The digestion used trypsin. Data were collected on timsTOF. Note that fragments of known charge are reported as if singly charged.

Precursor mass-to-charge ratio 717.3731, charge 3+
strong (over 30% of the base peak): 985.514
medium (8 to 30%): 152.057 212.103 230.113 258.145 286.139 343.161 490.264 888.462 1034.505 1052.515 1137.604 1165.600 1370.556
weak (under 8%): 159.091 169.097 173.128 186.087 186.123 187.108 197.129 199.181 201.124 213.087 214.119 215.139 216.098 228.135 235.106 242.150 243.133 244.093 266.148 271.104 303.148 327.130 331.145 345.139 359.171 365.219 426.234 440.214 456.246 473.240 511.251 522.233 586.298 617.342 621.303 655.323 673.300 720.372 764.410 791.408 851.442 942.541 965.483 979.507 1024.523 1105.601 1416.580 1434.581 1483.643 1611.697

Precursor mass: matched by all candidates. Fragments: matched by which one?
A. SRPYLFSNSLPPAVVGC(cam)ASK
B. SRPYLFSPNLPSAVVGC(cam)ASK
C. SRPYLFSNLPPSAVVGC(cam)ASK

It's A: SRPYLFSNSLPPAVVGC(cam)ASK. Per candidate, the matched b and y ions number 12 for A, 7 for B and 8 for C.

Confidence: near certain
Assignments: 522.233 -> y5, 621.303 -> y6 +V, 720.372 -> y7 +V, 791.408 -> y8 +A, 888.462 -> y9 +P, 985.514 -> y10 +P, 617.342 -> b5, 764.410 -> b6 +F, 851.442 -> b7 +S, 965.483 -> b8 +N, 1052.515 -> b9 +S, 1165.600 -> b10 +L, 1034.505 -> b9-H2O, 1024.523 -> a9, 1137.604 -> a10, 169.097 -> internal PA, 173.128 -> internal SL-CO, 201.124 -> internal SL, 235.106 -> internal FS, 266.148 -> internal PPA, 365.219 -> internal PPAV